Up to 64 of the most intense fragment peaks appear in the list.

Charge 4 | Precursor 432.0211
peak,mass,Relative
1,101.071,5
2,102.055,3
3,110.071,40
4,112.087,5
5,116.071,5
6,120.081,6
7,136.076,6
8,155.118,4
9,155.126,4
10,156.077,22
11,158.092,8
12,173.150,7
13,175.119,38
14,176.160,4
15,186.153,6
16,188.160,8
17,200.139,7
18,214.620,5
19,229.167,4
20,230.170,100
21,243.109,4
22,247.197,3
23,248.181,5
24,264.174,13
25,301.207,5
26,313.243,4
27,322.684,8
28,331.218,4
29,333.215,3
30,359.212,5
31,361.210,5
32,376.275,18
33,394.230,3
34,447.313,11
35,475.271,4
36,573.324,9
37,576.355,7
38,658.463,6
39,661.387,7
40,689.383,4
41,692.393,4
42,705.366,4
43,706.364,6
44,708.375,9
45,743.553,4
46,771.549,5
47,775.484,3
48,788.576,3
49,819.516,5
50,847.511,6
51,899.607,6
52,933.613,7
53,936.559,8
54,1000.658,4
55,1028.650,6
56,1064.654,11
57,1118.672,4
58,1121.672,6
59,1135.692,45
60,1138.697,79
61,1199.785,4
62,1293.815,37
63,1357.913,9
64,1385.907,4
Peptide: (tmt)-AK(tmt)LQEK(tmt)PSH (0.90)
Calculated mass: 1724.0553 Da | Precursor error: -0.0 ppm | Explained intensity: 32% | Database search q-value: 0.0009 | Source protein: Serine protease inhibitor Kazal-type 5 (SPINK5, Q9NQ38) | Organism: Homo sapiens | Observed mass: 1724.055 Da | Termini: one end was not made by the enzyme | Residues whose order the peaks leave open: none
Peak labels: [(230.170, "whole tag"), (110.071, "immonium H"), (156.077, "y1"), (1357.913, "a6"), (899.607, "b4"), (1028.650, "b5"), (658.463, "b2"), (301.207, "b1"), (101.071, "immonium Q"), (771.549, "b3"), (1000.658, "a5"), (1385.907, "b6"), (243.109, "y2"), (743.553, "a3"), (102.055, "immonium E")]

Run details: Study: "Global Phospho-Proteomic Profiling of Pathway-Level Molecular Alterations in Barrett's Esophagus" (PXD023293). Sample species: Homo sapiens. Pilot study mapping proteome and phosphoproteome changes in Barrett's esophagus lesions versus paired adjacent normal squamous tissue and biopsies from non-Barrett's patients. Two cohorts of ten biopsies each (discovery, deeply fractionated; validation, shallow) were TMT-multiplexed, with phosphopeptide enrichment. Sample details: material: esophageal biopsy; multiplexed: Barrett's esophagus, paired adjacent normal and non-Barrett's control biopsies. The protease used was trypsin. Instrument for these spectra: Q Exactive HF-X. Charge deconvolution was applied to those fragments whose charge was readable.